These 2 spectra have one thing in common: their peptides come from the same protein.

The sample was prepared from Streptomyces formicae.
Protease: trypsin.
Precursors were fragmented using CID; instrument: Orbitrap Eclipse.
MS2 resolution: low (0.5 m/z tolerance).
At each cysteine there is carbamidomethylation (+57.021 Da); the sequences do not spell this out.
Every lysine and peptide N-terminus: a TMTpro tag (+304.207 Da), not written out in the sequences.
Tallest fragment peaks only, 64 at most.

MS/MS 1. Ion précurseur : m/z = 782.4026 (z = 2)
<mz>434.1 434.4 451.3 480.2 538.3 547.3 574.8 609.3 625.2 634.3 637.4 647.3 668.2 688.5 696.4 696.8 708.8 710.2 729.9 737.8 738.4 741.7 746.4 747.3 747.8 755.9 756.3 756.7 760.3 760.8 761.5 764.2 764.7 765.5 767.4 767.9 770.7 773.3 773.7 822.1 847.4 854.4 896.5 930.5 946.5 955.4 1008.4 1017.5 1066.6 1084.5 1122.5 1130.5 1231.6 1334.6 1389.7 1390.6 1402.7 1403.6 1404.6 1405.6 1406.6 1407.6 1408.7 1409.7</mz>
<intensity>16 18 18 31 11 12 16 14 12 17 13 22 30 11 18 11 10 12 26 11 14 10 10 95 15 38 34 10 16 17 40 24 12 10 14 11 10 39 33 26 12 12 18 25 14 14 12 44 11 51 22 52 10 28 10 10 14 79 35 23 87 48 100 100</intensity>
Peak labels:
* 480.2 = y4
* 609.3 = y5 +E
* 710.2 = y6 +T
* 930.5 = y8 +GY
* 1017.5 = y9 +S
* 1130.5 = y10 +L
* 434.4 = b1 +E
* 547.3 = b2 +L
* 634.3 = b3 +S
* 854.4 = b5 +GY
* 955.4 = b6 +T
* 1084.5 = b7 +E
* 1231.6 = b8 +F
* 1389.7 = b10 +SA
* 1066.6 = b7-18
* 773.3 = precursor-18(2+)
* 1390.6 = b10 13C
Leading candidate: ELSGYTEFSAR - 99%

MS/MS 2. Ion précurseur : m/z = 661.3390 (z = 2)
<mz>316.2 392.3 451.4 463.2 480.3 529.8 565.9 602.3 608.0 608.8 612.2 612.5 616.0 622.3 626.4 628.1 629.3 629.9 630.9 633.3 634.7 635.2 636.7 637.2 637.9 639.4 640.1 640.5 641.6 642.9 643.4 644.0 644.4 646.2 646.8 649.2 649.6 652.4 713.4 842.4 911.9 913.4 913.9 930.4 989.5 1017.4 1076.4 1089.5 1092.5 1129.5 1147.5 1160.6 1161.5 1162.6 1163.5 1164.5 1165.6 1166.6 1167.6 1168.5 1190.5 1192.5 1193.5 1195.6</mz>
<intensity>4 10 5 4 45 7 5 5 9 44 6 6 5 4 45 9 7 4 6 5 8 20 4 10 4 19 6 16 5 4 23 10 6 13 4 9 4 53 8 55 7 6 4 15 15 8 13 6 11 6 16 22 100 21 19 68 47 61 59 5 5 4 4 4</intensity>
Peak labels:
* 480.3 = y4
* 930.4 = y8
* 392.3 = b1 +S
* 713.4 = b4 +GYT
* 842.4 = b5 +E
* 989.5 = b6 +F
* 1076.4 = b7 +S
* 1147.5 = b8 +A
* 316.2 = y3-17
* 463.2 = y4-17
* 913.4 = y8-17
* 1129.5 = b8-18
* 652.4 = precursor-18(2+)
Leading candidate: SGYTEFSAR - 99%

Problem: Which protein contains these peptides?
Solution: Methyltransferase, putative (KY5_0156c, A0A291Q106).

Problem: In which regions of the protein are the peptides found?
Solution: ELSGYTEFSAR (284-294), SGYTEFSAR (286-294).

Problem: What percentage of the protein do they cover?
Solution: Together they cover 11 out of 420 residues (3%).